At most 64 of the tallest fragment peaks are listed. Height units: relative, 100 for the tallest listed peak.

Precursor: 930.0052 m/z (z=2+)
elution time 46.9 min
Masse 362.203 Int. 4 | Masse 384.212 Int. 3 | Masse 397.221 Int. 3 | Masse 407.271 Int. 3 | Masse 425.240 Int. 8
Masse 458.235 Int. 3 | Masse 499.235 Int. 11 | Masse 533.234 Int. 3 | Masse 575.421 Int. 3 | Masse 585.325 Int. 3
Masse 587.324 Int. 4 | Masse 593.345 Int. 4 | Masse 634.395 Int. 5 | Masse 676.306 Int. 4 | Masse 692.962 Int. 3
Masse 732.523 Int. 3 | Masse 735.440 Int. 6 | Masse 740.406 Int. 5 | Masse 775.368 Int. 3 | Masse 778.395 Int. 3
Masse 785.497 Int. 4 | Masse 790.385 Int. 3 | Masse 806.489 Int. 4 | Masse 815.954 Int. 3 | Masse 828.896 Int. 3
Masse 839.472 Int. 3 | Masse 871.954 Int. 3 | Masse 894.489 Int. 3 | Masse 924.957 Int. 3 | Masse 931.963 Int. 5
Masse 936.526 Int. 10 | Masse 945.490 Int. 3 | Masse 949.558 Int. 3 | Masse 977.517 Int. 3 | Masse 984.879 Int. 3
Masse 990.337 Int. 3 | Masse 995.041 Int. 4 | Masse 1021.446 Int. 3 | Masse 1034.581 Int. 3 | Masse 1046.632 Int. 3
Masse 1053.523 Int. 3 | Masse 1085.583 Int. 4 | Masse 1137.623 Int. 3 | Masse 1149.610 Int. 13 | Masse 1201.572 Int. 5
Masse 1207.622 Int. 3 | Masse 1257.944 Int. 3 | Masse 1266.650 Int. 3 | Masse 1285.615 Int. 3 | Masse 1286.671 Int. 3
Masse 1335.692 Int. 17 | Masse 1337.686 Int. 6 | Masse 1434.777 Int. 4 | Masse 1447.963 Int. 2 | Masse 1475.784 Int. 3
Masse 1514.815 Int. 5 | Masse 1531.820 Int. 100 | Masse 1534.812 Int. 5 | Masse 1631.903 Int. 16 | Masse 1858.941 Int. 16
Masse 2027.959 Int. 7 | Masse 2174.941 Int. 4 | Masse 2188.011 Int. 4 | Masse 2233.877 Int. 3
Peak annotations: y3+ +FLK (407.27), y5+ +LN (634.40), y6+ +T (735.44), y7+ +A (806.49), y9+ +VE (1034.58), y10+ +D (1149.61), y11+ +W (1335.69), y12+ +V (1434.78), y13+ +P (1531.82), y14++ +V (815.95), b4+ (425.24), b9+ (1053.52), y13-NH3+ (1514.82), b11-H2O+ (1207.62)
Candidate peptides:
1) LDVPVWDVEATLNFLK - very high, 99%
Modifications: none
Calculated mass: 1857.9877 Da
Precursor error: +4.4 ppm
Bond coverage: 10 of 15
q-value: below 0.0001
Protein: Sulfhydryl oxidase 1 (QSOX1, O00391)

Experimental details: Species of origin: Homo sapiens. The peptides come from proteins digested with trypsin. These spectra were measured on maXis.